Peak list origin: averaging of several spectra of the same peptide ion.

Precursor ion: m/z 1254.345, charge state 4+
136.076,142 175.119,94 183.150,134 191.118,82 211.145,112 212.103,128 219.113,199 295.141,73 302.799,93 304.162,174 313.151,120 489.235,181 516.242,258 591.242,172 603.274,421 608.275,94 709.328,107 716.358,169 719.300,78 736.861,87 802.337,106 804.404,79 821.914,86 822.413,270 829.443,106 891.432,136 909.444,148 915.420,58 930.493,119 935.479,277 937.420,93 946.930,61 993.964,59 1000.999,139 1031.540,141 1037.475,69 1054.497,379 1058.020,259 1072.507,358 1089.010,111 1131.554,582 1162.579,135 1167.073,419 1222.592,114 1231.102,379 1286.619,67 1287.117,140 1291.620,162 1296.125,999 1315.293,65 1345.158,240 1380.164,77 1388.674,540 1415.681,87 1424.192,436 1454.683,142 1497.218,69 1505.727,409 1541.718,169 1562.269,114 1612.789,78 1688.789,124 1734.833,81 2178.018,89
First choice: LNHNETLSYPNTYDQTLYASVEQAFNMGAVAVGATIYFGSEESRR (prob. 90%)
Chemical formula: C220H329N59O74S; Matched intensity: 63%; Bond coverage: 21 of 44; Protein match: Fructose-bisphosphate aldolase class 1 (fbaB, P0A991); Protein's organism: Escherichia coli; Order taken from the database: L1-E5, P10-Q15, V21-E22, G28-V30, A31-V32, A34-R44
Assigned peaks: Imm-Y = 136.08 | y1 = 175.12 | AF-CO internal = 191.12 | PN internal = 212.10 | AF internal = 219.11 | PNT-H2O internal = 295.14 | PNT internal = 313.15 | PNTYD internal = 591.24 | b5 = 608.28 | b6 = 709.33 | PNTYDQ internal = 719.30 | y13++ = 736.86 | b7-H2O = 804.40 | y15++ = 821.91 | b7 = 822.41 | b8-H2O = 891.43 | b8 = 909.44 | y18++ = 935.48 | b16-H2O++ = 937.42 | b17-H2O++ = 993.96 | y19++ = 1001.00 | b9-H2O = 1054.50 | y20++ = 1058.02 | b9 = 1072.51 | y21++ = 1131.55 | y22++ = 1167.07 | y23-NH3++ = 1222.59 | y23++ = 1231.10 | y24-H2O++ = 1286.62 | y24-NH3++ = 1287.12 | y25++ = 1345.16 | y26-NH3++ = 1380.16 | y26++ = 1388.67 | y12 = 1415.68 | y27++ = 1424.19 | y28-NH3++ = 1497.22 | y28++ = 1505.73 | y29++ = 1562.27 | y30++ = 1612.79

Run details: This one is from Escherichia coli. Fragmentation: HCD.